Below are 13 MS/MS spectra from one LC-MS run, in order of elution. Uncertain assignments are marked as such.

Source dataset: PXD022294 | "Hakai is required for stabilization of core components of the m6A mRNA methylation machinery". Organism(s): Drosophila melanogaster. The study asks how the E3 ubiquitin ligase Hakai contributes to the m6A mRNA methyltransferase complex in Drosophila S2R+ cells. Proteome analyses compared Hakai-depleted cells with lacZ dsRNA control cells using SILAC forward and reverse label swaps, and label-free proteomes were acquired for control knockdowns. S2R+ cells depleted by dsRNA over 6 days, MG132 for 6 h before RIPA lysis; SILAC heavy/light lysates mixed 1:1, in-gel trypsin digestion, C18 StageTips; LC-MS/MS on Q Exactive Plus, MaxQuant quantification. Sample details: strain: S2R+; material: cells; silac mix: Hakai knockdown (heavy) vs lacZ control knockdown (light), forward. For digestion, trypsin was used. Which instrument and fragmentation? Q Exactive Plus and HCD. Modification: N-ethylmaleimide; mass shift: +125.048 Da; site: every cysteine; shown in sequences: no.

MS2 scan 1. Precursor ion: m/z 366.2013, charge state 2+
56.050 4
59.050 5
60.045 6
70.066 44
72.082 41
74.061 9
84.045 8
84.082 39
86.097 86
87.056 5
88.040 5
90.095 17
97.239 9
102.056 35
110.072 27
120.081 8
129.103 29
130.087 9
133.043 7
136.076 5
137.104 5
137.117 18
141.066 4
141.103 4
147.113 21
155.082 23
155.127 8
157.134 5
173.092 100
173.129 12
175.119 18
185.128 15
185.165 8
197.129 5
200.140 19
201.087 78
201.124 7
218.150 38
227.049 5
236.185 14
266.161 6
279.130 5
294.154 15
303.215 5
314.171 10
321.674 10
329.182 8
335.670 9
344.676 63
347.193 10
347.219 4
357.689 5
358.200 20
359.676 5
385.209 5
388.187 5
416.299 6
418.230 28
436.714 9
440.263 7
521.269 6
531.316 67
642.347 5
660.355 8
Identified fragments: 147.113 is y1 +K | 218.150 is y2 +A | 347.193 is y3 +E | 418.230 is y4 +A | 531.316 is y5 +L | 266.161 is y5++ | 660.355 is y6 +E | 201.087 is b2 +AE | 314.171 is b3 +L | 385.209 is b4 +A | 129.103 is y1-H2O | 130.087 is y1-NH3 | 200.140 is y2-H2O | 201.124 is y2-NH3 | 329.182 is y3-H2O | 642.347 is y6-H2O | 321.674 is y6-H2O++ | 173.092 is a2 | 357.689 is precursor-NH3++ | 157.134 is internal LA-CO | 185.128 is internal LA | 84.045 is imm(E-H2O) | 84.082 is imm(K-NH3) | 86.097 is imm(L/I) | 102.056 is imm(E)
Hits:
  AELAEAK 0.95
Formula: C31H54N8O12
Explained intensity: 58%
Cleavages seen: 6 of 6
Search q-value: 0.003
Species: Drosophila melanogaster
Neutral mass: 730.388 Da

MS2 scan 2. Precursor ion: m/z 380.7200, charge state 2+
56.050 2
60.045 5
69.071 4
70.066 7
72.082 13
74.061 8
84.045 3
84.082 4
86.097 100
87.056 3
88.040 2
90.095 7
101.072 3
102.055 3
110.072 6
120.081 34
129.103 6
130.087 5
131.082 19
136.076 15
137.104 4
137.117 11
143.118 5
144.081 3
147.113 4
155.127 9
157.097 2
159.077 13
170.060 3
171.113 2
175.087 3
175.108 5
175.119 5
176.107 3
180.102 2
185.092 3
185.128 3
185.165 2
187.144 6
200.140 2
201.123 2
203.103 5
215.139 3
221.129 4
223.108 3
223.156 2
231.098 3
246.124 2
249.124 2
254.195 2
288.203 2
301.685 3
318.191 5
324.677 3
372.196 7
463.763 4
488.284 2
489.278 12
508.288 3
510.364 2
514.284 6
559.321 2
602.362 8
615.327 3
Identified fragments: 175.119 is y1 +R | 288.203 is y2 +L | 489.278 is y4 +SN | 602.362 is y5 +L | 301.685 is y5++ | 159.077 is b2 +SA | 60.045 is a1 | 131.082 is a2 | 86.097 is imm(L/I) | 87.056 is imm(N)
Hits:
  SALSNLR 0.25
  something unlisted 0.75
Neutral mass: 759.425 Da

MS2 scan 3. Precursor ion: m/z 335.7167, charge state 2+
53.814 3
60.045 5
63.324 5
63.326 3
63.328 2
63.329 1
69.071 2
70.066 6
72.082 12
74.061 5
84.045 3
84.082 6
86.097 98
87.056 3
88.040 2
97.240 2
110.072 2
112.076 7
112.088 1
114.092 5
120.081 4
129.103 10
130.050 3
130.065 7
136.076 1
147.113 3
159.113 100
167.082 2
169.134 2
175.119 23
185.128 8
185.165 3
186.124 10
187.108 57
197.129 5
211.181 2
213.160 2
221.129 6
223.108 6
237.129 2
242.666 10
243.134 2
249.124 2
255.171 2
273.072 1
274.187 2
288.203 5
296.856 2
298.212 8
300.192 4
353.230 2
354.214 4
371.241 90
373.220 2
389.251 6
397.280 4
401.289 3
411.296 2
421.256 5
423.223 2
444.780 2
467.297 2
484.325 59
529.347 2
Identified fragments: no assignments
Hits: no reliable match
Neutral mass: 669.419 Da

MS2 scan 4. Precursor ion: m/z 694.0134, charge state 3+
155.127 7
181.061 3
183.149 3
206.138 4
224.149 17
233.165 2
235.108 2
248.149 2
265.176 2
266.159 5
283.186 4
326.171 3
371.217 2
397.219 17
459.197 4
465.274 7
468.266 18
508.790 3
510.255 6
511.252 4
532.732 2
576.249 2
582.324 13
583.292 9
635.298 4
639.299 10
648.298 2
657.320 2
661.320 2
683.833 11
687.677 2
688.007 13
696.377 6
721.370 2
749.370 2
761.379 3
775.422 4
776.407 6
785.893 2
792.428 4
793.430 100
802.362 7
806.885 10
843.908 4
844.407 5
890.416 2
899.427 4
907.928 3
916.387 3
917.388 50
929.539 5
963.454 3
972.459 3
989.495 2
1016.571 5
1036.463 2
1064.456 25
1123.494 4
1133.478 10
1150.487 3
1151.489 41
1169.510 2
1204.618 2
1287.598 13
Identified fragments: no assignments
Hits: no confident match
Neutral mass: 2079.018 Da

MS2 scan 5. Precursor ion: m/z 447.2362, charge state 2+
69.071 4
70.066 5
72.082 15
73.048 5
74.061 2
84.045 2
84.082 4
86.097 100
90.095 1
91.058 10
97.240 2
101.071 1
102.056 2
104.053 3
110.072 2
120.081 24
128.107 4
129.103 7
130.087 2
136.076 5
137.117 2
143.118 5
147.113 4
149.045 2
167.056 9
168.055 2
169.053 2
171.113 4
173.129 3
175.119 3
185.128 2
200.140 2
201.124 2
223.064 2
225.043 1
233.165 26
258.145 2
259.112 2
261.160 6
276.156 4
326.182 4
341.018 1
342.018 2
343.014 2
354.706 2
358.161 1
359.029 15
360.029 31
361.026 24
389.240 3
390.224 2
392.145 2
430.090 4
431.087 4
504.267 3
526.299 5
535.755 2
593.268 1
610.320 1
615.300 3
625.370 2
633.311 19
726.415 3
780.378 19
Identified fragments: 147.113 is y1 +K | 276.156 is y2 +E | 389.240 is y3 +L | 504.267 is y4 +D | 633.311 is y5 +E | 780.378 is y6 +F | 261.160 is b2 +IF | 129.103 is y1-H2O | 130.087 is y1-NH3 | 258.145 is y2-H2O | 615.300 is y5-H2O | 233.165 is a2 | 358.161 is internal EDL | 392.145 is internal FED | 84.045 is imm(E-H2O) | 84.082 is imm(K-NH3) | 86.097 is imm(L/I) | 102.056 is imm(E) | 120.081 is imm(F)
Hits:
  IFEDLEK 0.98
Formula: C41H64N8O14
Explained intensity: 53%
Cleavages seen: 6 of 6
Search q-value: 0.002
Species: Drosophila melanogaster
Neutral mass: 892.458 Da

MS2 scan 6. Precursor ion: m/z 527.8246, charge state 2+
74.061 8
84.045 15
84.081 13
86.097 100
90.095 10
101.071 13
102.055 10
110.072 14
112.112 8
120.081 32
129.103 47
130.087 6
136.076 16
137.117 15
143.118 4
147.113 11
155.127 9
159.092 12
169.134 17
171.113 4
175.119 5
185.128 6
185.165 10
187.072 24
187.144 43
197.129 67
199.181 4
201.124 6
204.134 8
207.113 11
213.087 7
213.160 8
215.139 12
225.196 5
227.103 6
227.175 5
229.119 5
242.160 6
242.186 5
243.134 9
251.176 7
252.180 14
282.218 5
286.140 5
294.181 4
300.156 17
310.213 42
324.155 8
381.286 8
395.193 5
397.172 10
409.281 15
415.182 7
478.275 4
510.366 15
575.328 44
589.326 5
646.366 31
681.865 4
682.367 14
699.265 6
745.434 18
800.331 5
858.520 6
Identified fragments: no assignments
Hits: unidentified
Neutral mass: 1053.635 Da

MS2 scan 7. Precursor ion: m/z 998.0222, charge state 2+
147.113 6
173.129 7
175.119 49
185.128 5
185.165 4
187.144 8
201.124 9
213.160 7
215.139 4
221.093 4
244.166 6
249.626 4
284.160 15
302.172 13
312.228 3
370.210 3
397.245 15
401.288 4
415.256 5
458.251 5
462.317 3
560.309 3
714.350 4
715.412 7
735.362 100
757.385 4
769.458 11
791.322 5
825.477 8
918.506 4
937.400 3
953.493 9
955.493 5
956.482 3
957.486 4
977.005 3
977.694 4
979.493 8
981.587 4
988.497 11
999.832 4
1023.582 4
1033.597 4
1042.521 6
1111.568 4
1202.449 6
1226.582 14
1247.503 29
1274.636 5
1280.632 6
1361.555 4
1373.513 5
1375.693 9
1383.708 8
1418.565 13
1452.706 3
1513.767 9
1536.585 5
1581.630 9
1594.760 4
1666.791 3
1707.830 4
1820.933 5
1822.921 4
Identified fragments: 175.119 is y1 +R | 401.288 is y3 +LL | 715.412 is y6 +GQE | 1226.582 is y10 | 735.362 is y12++ +SR | 213.160 is b2 +VI | 312.228 is b3 +V | 769.458 is b7 | 1280.632 is b11 | 1594.760 is b14 +GQE | 1707.830 is b15 +L | 1820.933 is b16 +L | 1452.706 is y12-NH3 | 1666.791 is y14-NH3 | 185.165 is a2
Hits:
  VIVVDSRPGCEGQELLR 0.95
Formula: C85H143N25O28S
Explained intensity: 41%
Cleavages seen: 8 of 16
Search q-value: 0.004
Neutral mass: 1994.030 Da

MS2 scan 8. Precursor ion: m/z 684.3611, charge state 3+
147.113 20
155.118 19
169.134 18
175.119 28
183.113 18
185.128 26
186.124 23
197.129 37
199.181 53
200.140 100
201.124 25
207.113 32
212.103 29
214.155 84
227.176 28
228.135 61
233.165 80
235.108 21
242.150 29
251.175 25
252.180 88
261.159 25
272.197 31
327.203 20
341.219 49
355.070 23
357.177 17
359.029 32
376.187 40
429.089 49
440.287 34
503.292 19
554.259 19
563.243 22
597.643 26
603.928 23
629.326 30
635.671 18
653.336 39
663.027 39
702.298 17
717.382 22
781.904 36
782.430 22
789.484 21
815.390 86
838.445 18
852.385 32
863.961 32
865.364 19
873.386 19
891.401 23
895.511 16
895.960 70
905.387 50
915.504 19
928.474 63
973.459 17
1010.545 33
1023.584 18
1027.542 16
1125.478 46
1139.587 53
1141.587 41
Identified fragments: 147.113 is y1 +K | 653.336 is y12++ | 717.382 is y13++ +K | 781.904 is y14++ +E | 838.445 is y15++ +I | 895.960 is y16++ +D | 597.643 is y16+++ | 261.159 is b2 +FI | 376.187 is b3 +D | 186.124 is y2-H2O | 863.961 is y16-CH4SO++ | 233.165 is a2 | 663.027 is precursor-CH4SO+++
Hits:
  FIDIEKPLRPGAFTDM(+15.99)GK 0.90
Formula: C93H147N23O27S
Explained intensity: 21%
Cleavages seen: 6 of 17
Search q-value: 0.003
Species: Drosophila melanogaster
Neutral mass: 2050.061 Da

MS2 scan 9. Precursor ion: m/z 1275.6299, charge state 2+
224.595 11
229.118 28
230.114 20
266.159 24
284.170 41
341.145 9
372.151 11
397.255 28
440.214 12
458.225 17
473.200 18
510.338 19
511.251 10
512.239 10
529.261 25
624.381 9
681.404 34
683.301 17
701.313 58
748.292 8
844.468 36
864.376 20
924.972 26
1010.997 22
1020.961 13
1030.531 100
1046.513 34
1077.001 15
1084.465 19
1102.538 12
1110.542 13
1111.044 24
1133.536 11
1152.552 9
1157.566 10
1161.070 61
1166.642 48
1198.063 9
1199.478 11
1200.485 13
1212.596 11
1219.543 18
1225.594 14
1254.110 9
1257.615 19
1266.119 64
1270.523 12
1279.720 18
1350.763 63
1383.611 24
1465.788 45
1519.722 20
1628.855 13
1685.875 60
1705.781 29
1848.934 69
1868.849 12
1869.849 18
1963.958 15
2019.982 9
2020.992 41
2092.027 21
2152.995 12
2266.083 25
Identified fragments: no assignments
Hits: none found
Neutral mass: 2549.245 Da

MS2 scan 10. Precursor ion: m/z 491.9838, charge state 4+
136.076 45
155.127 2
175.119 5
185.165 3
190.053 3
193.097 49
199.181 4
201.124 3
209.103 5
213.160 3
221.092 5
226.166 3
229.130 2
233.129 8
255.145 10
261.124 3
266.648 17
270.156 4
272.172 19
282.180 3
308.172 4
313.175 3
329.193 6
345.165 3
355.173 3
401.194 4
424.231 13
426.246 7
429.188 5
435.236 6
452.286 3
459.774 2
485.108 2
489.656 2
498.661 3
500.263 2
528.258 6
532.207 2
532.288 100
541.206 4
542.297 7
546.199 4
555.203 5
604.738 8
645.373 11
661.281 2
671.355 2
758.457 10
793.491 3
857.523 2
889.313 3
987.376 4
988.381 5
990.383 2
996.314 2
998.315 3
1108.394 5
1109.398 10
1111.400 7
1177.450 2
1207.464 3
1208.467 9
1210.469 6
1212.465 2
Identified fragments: no assignments
Hits: none found
Neutral mass: 1963.906 Da

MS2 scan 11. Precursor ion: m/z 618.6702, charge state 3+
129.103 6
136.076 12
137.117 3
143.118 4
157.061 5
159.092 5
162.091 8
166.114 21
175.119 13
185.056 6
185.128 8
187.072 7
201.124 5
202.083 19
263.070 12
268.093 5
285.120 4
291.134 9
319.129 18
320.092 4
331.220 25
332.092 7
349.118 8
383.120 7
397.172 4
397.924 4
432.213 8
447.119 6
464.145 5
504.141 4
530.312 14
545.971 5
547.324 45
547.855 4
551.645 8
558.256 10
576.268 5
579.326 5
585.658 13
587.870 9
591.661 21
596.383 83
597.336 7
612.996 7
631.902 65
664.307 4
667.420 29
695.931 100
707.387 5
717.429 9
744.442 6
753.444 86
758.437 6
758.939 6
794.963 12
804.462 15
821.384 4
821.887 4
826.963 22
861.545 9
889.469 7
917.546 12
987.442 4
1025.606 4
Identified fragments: 175.119 is y1 +R | 331.220 is y2 +R | 166.114 is y2++ | 547.855 is y9++ | 596.383 is y10++ +P | 631.902 is y11++ +A | 667.420 is y12++ +A | 695.931 is y13++ +G | 753.444 is y14++ +D | 826.963 is y15++ +M(+15.99) | 551.645 is y15+++ | 202.083 is b2 +SN | 349.118 is b3 +M(+15.99) | 464.145 is b4 +D | 587.870 is y10-NH3++ | 744.442 is y14-H2O++ | 794.963 is y15-CH4SO++ | 185.056 is b2-NH3 | 285.120 is b3-CH4SO | 332.092 is b3-NH3 | 447.119 is b4-NH3 | 504.141 is b5-NH3 | 597.336 is precursor-CH4SO+++ | 612.996 is precursor-NH3+++ | 263.070 is internal M(+15.99)D | 320.092 is internal M(+15.99)DG
Hits:
  SNM(+15.99)DGAAPPLLLVLDRR 0.99
Formula: C79H136N24O25S
Explained intensity: 64%
Cleavages seen: 9 of 16
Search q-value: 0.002
Species: Drosophila melanogaster
Neutral mass: 1852.989 Da

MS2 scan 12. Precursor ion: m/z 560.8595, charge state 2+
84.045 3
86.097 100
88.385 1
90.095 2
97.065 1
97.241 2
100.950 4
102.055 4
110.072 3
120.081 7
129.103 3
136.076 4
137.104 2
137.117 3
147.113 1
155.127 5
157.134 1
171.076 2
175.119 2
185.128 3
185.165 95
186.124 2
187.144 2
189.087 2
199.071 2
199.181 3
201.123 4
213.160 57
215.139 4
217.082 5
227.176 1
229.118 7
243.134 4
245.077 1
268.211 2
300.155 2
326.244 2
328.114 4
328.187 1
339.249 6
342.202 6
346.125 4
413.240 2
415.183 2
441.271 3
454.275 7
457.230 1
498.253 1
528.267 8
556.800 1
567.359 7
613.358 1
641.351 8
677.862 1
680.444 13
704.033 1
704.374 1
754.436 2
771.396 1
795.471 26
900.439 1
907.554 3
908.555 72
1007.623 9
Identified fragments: 147.113 is y1 +K | 567.359 is y5 | 680.444 is y6 +I | 908.555 is y8 +EV | 213.160 is b2 +VL | 342.202 is b3 +E | 441.271 is b4 +V | 129.103 is y1-H2O | 185.165 is a2 | 199.181 is internal IL-CO | 201.123 is internal EV-CO | 215.139 is internal LE-CO | 227.176 is internal IL | 229.118 is internal EV | 243.134 is internal LE | 84.045 is imm(E-H2O) | 86.097 is imm(L/I) | 102.055 is imm(E) | 110.072 is imm(H)
Hits:
  VLEVIGHILK 0.35
  something unlisted 0.65
Neutral mass: 1119.704 Da

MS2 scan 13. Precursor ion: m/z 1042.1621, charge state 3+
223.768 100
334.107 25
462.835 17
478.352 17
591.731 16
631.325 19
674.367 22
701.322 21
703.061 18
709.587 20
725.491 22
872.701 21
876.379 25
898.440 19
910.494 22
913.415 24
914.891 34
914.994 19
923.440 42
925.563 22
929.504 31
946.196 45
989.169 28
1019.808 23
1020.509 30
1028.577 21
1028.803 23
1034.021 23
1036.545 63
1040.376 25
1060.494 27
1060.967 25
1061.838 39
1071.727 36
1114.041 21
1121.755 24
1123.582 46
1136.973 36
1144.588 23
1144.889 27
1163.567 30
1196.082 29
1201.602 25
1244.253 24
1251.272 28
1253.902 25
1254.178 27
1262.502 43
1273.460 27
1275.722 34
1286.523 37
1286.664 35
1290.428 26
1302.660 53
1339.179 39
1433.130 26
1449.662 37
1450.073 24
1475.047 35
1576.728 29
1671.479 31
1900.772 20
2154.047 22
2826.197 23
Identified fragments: no assignments
Hits: unidentified
Neutral mass: 3123.464 Da